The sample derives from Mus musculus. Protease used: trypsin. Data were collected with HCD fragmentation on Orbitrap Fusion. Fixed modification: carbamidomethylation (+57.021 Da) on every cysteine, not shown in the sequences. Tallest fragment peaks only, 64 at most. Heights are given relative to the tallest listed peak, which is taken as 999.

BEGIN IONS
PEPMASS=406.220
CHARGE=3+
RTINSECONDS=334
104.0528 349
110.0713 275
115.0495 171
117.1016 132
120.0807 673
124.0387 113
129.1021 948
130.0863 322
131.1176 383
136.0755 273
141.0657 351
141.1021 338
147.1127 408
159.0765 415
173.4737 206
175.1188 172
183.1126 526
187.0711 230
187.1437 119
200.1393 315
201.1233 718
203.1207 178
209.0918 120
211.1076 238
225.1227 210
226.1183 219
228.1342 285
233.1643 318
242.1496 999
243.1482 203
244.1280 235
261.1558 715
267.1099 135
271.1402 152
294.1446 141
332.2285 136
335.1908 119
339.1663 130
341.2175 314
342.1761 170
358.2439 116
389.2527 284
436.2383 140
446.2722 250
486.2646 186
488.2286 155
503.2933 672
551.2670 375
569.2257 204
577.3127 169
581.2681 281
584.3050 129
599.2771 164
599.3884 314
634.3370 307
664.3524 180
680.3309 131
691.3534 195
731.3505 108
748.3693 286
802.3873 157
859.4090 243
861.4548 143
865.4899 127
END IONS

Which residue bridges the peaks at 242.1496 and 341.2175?
Observed 99.0679, residue mass 99.0684, matched to valine (V).

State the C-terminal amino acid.
K, that is, lysine.

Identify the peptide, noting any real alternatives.
IQVQNMK[+114.0429]NK, 0.99

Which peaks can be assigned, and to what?
104.0528 immonium M | 129.1021 y1-H2O | 130.0863 y1-NH3 | 147.1127 y1 | 225.1227 b2-NH3 | 242.1496 b2 | 244.1280 y2-NH3 | 261.1558 y2 | 341.2175 b3 | 342.1761 VQN internal | 486.2646 y3-NH3 | 488.2286 NMK[+114.0429] internal | 503.2933 y3 | 634.3370 y4 | 731.3505 y5-NH3 | 748.3693 y5 | 859.4090 y6-NH3

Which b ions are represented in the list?
b2 and b3.

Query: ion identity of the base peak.
Ion: b2. m/z: 242.1496. Corresponds to the first 2 residues (IQ), charge 1+.

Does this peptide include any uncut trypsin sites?
Zero missed sites.